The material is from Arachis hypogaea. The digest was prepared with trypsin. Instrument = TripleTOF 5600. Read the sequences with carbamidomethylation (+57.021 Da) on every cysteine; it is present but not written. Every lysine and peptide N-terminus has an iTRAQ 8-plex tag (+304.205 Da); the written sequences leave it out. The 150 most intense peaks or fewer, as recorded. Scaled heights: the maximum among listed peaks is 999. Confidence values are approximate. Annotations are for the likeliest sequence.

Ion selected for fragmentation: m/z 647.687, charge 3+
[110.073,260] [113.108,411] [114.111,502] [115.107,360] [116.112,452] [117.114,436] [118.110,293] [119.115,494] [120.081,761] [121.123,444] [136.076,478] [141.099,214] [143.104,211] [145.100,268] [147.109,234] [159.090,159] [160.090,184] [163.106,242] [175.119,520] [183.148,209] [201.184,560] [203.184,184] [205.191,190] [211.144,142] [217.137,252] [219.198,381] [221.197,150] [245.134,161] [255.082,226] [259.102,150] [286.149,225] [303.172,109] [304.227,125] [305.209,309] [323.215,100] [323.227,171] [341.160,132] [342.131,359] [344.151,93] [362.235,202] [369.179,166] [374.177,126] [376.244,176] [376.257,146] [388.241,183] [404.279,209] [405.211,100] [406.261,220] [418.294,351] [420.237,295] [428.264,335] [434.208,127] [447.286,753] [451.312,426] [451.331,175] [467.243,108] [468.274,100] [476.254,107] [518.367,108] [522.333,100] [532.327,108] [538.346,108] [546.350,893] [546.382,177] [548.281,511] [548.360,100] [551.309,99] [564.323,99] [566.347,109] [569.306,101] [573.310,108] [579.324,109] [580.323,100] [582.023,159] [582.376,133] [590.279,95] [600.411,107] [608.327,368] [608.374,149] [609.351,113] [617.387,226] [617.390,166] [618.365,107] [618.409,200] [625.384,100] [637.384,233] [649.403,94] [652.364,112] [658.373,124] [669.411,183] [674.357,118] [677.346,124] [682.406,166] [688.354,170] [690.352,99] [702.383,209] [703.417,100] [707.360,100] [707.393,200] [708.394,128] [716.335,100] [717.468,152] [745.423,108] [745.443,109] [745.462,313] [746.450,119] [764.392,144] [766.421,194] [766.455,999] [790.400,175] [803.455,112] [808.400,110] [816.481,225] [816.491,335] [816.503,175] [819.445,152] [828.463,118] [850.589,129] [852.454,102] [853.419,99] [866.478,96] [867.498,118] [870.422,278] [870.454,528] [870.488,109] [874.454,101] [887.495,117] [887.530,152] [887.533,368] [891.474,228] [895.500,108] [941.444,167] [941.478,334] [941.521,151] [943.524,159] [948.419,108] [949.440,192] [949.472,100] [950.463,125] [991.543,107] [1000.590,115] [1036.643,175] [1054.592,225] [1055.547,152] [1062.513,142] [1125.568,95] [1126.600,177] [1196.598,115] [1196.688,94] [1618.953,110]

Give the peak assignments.
175.119 [y(1)] | 303.172 [y(2)] | 579.324 [y(4)] | 707.393 [y(5)] | 870.454 [y(6)] | 941.478 [y(7)] | 376.244 [b(1)] | 447.286 [b(2)] | 546.350 [b(3)] | 617.390 [b(4)] | 745.462 [b(5)] | 816.491 [b(6)] | 887.530 [b(7)] | 1000.590 [b(8)] | 286.149 [y(2)-NH3] | 690.352 [y(5)-NH3] | 853.419 [y(6)-NH3] | 870.488 [b(7)-NH3] | 518.367 [a(3)] | 405.211 [int. YQL] | 136.076 [immonium Y] | 113.108 [tag reporter] | 114.111 [tag reporter] | 115.107 [tag reporter] | 116.112 [tag reporter] | 117.114 [tag reporter] | 118.110 [tag reporter] | 119.115 [tag reporter] | 121.123 [tag reporter] | 708.394 [y(5) 13C]

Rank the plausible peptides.
AAVAQAALAYQLYQR - 99%

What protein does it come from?
Uncharacterized protein (Ahy_A04g017076, A0A445D9V9), residues 296 to 310.

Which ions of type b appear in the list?
b1, b2, b3, b4, b5, b6, b7 and b8.